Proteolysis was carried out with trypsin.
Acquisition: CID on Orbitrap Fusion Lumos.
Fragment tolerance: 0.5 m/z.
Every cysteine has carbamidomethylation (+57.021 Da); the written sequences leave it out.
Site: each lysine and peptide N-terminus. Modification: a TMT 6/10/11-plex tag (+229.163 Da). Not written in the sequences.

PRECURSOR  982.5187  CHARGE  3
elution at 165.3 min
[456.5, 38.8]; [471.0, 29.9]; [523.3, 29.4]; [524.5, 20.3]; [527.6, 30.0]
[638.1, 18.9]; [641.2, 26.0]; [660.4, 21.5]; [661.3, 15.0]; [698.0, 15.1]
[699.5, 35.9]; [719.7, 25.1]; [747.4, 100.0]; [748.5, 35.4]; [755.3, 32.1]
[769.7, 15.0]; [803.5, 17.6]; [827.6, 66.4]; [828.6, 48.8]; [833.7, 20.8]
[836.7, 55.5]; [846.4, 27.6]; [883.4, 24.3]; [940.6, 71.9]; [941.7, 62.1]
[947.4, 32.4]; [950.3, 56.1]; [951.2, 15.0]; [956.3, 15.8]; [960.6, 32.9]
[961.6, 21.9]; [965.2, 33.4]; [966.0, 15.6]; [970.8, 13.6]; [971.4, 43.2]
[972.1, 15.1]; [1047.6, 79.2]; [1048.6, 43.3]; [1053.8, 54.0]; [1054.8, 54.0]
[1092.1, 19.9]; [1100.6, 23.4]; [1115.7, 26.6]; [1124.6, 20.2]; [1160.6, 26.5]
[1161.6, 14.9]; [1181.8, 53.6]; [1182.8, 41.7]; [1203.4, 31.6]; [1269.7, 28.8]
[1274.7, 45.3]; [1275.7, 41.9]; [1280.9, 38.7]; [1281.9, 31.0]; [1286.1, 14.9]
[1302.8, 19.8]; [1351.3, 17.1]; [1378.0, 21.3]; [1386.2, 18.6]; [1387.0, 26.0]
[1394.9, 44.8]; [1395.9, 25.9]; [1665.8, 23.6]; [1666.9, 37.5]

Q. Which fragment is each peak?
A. 523.3 = y4 | 660.4 = y5 | 747.4 = y6 | 846.4 = y7 | 960.6 = y8 | 1047.6 = y9 | 1160.6 = y10 | 1274.7 = y11 | 638.1 = y11++ | 719.7 = y12++ | 1665.8 = y14 | 833.7 = y14++ | 883.4 = y15++ | 947.4 = y16++ | 456.5 = b2 | 699.5 = b5 | 940.6 = b7 | 471.0 = b7++ | 1053.8 = b8 | 1280.9 = b10 | 641.2 = b10++ | 1394.9 = b11 | 698.0 = b11++ | 755.3 = b12++ | 836.7 = b13++ | 950.3 = b15++ | 1100.6 = b18++ | 1386.2 = b23++ | 527.6 = b3 or b8++ | 827.6 = b6 or b13-H2O++ | 1181.8 = b9 or y20++ | 748.5 = y6 isotope | 961.6 = y8 isotope | 1048.6 = y9 isotope | 1161.6 = y10 isotope | 1275.7 = y11 isotope | 1281.9 = b10 isotope | 1395.9 = b11 isotope

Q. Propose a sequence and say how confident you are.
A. LLAGDQILQVNNYNISNVSHNYAR
Conf.: 99%

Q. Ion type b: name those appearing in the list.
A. b2, b5, b7, b8, b10, b11, b12, b13, b15, b18 and b23.

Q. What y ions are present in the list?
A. y4, y5, y6, y7, y8, y9, y10, y11, y12, y14, y15 and y16.

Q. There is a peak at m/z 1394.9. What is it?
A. The ion observed at m/z 1394.9 is b11. It represents the first 11 residues (LLAGDQILQVN), charge 1+.